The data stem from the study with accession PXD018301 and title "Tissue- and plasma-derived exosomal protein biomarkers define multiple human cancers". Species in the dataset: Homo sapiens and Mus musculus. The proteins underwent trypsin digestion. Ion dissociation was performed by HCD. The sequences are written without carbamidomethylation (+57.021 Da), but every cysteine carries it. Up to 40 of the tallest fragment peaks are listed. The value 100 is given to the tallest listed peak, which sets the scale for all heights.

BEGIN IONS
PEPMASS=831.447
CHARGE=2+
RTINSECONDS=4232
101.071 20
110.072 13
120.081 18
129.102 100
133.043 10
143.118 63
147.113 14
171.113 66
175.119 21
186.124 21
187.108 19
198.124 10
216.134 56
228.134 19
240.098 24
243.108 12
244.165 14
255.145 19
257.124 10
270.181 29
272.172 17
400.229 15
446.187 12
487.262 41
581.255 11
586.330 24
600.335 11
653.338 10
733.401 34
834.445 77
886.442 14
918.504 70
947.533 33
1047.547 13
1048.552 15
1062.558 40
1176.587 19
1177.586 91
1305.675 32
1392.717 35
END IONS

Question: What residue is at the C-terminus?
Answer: Arginine (R).

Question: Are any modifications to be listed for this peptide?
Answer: The answer is no.

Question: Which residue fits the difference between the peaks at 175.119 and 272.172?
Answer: With a residue mass of 97.053, proline (P) matches the gap of 97.053.

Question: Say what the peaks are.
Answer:
175.12: y(1)
272.17: y(2)
400.23: y(4)
487.26: y(5)
586.33: y(6)
733.40: y(7)
834.45: y(8)
947.53: y(9)
1062.56: y(10)
1177.59: y(11)
1305.68: y(12)
653.34: y(12)^2
1392.72: y(13)
171.11: b(2)
270.18: b(3)
600.34: b(6)
255.15: y(2)-17
143.12: a(2)
187.11: internal VS
198.12: internal SK-18
216.13: internal SK
446.19: internal SKDD
120.08: F immonium

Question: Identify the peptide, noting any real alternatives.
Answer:
1) GIVSKDDITFVSGAPR (prob. 99%)

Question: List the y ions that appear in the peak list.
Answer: y1, y2, y4, y5, y6, y7, y8, y9, y10, y11, y12 and y13.

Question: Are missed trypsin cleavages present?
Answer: No cut occurred after K5, so the count is 1.

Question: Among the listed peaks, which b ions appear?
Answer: b2, b3 and b6.

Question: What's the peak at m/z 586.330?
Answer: What appears at m/z 586.330 is y(6), namely the last 6 residues (VSGAPR), charge 1+.